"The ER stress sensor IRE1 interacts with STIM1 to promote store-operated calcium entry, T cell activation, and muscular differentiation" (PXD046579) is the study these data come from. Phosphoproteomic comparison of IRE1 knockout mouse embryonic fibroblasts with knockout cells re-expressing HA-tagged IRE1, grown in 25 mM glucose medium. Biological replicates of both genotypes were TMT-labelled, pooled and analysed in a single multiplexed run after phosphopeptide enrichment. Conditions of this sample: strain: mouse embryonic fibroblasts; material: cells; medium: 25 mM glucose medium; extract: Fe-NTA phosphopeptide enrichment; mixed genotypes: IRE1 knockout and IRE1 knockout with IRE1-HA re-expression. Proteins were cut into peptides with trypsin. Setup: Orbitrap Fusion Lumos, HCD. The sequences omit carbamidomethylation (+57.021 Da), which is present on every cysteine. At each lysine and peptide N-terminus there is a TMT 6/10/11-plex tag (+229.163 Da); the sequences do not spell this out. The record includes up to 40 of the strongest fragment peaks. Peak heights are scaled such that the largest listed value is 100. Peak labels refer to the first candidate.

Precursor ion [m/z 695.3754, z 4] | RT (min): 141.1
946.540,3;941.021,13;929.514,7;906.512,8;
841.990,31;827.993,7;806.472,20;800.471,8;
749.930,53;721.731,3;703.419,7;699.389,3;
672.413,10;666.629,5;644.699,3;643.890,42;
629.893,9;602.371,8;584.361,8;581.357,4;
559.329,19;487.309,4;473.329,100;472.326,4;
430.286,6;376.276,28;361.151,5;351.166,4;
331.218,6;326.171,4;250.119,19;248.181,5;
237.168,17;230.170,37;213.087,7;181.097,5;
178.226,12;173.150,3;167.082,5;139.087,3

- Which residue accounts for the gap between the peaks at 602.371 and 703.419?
  A difference of 101.048 is observed; it matches threonine (T), residue mass 101.048.

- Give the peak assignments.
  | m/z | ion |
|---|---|
| 376.276 | y1 +K |
| 473.329 | y2 +P |
| 237.168 | y2²⁺ |
| 602.371 | y3 +E |
| 703.419 | y4 +T |
| 331.218 | b1 +T |
| 430.286 | b2 +V |
| 559.329 | b3 +E |
| 672.413 | b4 +L |
| 800.471 | b5 +Q |
| 929.514 | b6 +E |
| 643.890 | b7²⁺ +K |
| 749.930 | b9²⁺ +PD |
| 806.472 | b10²⁺ +L |
| 841.990 | b11²⁺ +A |
| 906.512 | b12²⁺ +E |
| 584.361 | y3-H2O |
| 941.021 | b13-H3PO4²⁺ |
| 213.087 | internal-PD |
| 326.171 | internal-PDL |
| 487.309 | internal-EK |
| 699.389 | internal-EKPD |
| 230.170 | whole tag |

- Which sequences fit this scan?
  TVELQEKPDLAES[+79.9663]PTEPK (secure)

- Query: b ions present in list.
  b1, b2, b3, b4, b5, b6, b7, b9, b10, b11 and b12.